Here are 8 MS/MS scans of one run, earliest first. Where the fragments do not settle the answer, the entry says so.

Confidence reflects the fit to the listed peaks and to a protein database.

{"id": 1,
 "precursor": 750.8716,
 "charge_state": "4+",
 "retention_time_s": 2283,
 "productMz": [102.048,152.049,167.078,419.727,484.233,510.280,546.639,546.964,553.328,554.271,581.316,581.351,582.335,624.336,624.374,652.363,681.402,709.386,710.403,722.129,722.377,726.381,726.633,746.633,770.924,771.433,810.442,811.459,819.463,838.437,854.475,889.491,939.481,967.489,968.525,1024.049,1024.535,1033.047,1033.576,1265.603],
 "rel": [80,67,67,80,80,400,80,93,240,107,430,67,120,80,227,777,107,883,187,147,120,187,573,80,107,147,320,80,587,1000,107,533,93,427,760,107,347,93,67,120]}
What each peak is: 770.924 (y_16^2+), 819.463 (y_17^2+ +P), 546.639 (y_17^3+), 510.280 (b_6), 581.316 (b_7 +A), 652.363 (b_8 +A), 709.386 (b_9 +G), 838.437 (b_10 +E), 967.489 (b_11 +E), 484.233 (b_11^2+), 810.442 (y_17-18^2+), 889.491 (y_19-98^2+), 968.525 (y_21-98^2+), 1033.047 (y_22-98^2+), 554.271 (b_13-18^2+), 1265.603 (b_15-98), 553.328 (a_7), 939.481 (a_11), 726.381 (parent-98^4+), 726.633 (parent-98^4+ M+1)
Peptide call: RPGAGAAAGEEGTAS[+79.9663]PGGTTPSRPRPGASTAK
Conf.: 40%
Could also be: RPGAGAAAGEEGT[+79.9663]ASPGGTTPSRPRPGASTAK - 5%
Too few site-determining ions to place the modification firmly.

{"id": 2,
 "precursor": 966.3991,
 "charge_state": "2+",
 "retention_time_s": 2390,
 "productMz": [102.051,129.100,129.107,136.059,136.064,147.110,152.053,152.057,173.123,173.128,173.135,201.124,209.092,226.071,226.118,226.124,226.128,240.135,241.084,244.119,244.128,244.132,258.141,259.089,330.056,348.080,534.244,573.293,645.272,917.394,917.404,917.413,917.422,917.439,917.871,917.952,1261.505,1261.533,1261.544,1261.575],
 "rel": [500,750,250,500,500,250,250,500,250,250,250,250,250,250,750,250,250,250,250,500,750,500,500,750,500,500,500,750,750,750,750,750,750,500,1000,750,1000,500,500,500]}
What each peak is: 147.110 (y_1 +K), 534.244 (y_4 +EEE), 201.124 (b_2 +TV), 573.293 (b_5 +DKE), 258.141 (y_2-18), 645.272 (y_5-18), 1261.505 (y_11-98), 173.128 (a_2), 917.394 (parent-98^2+)
Peptide call: TVDKEVS[+79.9663]DDEAEEEEK
Conf.: 90%
Chemical formula: C74H119N18O40P | Calculated mass: 1930.7569 Da | Cleavages seen: 4 of 15 | From protein: Histidine kinase/HSP90-like ATPase domain-containing protein (CHLRE_09g386750v5, A8J1U1) | Protein positions: 216-231 | Taxon: Chlamydomonas reinhardtii

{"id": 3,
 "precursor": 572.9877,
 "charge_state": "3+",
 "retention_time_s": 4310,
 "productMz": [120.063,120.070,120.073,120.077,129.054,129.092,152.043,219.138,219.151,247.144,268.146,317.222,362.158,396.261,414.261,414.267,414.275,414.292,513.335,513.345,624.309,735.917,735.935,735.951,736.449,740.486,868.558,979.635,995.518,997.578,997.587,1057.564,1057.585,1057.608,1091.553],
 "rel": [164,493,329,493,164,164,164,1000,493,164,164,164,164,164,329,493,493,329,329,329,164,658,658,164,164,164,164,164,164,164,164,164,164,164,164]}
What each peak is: 317.222 (y_3 +GIK), 414.275 (y_4 +P), 513.335 (y_5 +V), 740.486 (y_7 +NI), 997.578 (y_9 +EQ), 735.917 (y_13^2+), 247.144 (b_2 +FV), 219.151 (a_2)
Peptide call: FVDVMKEQNIVPGIK
Conf.: 90%
Chemical formula: C78H129N19O22S | Calculated mass: 1715.9280 Da | Cleavages seen: 6 of 14 | From protein: Fructose-bisphosphate aldolase 1, chloroplastic (ALDCHL, Q42690) | Protein positions: 111-125 | Taxon: Chlamydomonas reinhardtii

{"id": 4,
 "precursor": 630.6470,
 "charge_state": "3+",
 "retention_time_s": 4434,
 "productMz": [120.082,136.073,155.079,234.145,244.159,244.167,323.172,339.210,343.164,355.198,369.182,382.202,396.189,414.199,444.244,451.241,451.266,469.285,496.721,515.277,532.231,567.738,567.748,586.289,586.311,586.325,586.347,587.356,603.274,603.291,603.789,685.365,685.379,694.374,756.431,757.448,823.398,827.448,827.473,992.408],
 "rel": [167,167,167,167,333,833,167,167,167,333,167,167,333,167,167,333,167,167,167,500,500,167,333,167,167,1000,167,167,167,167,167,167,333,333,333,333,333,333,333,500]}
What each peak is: 244.167 (y_2 +PK), 444.244 (y_4 +AE), 515.277 (y_5 +A), 586.325 (y_6 +A), 685.379 (y_7 +V), 756.431 (y_8 +A), 827.473 (y_9 +A), 992.408 (b_11), 355.198 (y_3-18), 823.398 (b_10-98), 343.164 (int EAAA)
Peptide call: GGT[+79.9663]PGVSGVEAAAAVAAAEPK
Conf.: 70%
Could also be: GGTPGVS[+79.9663]GVEAAAAVAAAEPK - 20%
Too few site-determining ions to place the modification firmly.
From protein: Uncharacterized protein (CHLRE_16g675400v5, A0A2K3CVF7) | Protein positions: 481-501 | Taxon: Chlamydomonas reinhardtii

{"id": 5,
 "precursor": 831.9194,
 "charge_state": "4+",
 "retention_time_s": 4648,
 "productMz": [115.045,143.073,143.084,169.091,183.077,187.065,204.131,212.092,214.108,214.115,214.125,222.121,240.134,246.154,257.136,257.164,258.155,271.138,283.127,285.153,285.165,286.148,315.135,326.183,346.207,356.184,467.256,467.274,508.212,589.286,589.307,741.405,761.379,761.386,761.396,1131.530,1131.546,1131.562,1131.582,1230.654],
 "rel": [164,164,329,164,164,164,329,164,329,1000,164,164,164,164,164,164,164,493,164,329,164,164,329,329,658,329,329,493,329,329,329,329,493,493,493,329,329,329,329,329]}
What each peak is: 204.131 (y_2 +GK), 346.207 (y_4 +AA), 589.286 (y_7 +AGD), 761.379 (y_9 +TA), 1131.546 (y_13), 143.084 (b_2 +AA), 214.115 (b_3 +A), 285.153 (b_4 +A), 356.184 (b_5 +A), 286.148 (y_7-18^2+), 271.138 (int AAQ)
Peptide call: AAAAASLGQAQDAAAQAQNTAAAAVGNAQTAAGDAAGK
Conf.: 60%

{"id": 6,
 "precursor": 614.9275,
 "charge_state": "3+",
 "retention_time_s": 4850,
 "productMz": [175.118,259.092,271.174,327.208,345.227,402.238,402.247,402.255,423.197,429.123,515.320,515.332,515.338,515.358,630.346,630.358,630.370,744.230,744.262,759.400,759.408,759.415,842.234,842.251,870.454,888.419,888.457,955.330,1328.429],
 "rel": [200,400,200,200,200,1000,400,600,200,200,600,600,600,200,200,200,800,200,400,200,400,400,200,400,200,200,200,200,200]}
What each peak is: 175.118 (y_1 +R), 345.227 (y_3 +GL), 402.247 (y_4 +G), 515.332 (y_5 +L), 630.358 (y_6 +D), 759.400 (y_7 +E), 888.457 (y_8 +E), 842.234 (b_6), 1328.429 (b_10), 271.174 (y_2-17), 744.262 (b_6-98)
Peptide call: WDS[+79.9663]DEELEEDLGGLR
Conf.: 99%
Chemical formula: C74H112N19O34P | Calculated mass: 1841.7357 Da | Cleavages seen: 8 of 14 | From protein: Uncharacterized protein (CHLRE_07g355900v5, A0A2K3DLM0) | Protein positions: 113-127 | Taxon: Chlamydomonas reinhardtii

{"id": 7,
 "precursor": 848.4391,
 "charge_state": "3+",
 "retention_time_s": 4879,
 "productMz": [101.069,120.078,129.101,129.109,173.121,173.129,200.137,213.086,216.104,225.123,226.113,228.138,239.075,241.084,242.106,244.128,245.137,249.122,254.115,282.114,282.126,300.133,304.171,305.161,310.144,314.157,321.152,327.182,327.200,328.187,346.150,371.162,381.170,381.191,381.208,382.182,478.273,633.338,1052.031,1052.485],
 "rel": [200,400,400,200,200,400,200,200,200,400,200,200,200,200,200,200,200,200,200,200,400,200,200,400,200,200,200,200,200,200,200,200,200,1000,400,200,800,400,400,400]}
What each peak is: 478.273 (y_4), 633.338 (y_11^2+), 1052.031 (y_18^2+), 200.137 (b_2 +KA), 305.161 (y_2-17), 101.069 (immonium Q), 120.078 (immonium F)
Peptide call: KAQLGEIFEFDRSTLQSDGVFR
Conf.: 60%

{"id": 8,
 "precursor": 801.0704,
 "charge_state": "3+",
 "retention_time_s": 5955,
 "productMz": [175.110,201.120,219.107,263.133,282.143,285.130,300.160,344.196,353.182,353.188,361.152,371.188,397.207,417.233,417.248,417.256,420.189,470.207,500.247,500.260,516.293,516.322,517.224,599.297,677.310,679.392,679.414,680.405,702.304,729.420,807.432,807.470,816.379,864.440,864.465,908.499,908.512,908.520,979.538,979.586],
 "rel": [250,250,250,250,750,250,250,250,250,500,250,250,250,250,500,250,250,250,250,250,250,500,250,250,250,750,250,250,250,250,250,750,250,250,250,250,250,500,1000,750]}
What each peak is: 417.248 (y_3 +LER), 516.322 (y_4 +V), 679.392 (y_5 +Y), 908.499 (y_7 +TQ), 979.538 (y_8 +A), 300.160 (b_3 +EVA), 864.440 (b_8), 353.182 (b_4-18), 500.260 (b_5-18)
Peptide call: EVAAFAQFGSDLDAATQYVLER
Conf.: 90%
Chemical formula: C107H161N27O36 | Calculated mass: 2400.1598 Da | Cleavages seen: 7 of 21 | From protein: ATP synthase subunit alpha (atpA, Q96550) | Protein positions: 462-483 | Taxon: Chlamydomonas reinhardtii

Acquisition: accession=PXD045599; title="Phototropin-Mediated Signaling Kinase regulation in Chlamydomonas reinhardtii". The origin of the sample is Chlamydomonas reinhardtii. Phosphoproteomics of Chlamydomonas reinhardtii wild type and phototropin mutant cells to find kinases in the phototropin signaling pathway. Cells were dark acclimated and then exposed to blue light. Enzymatic digestion was performed using trypsin. Acquired on TripleTOF 5600.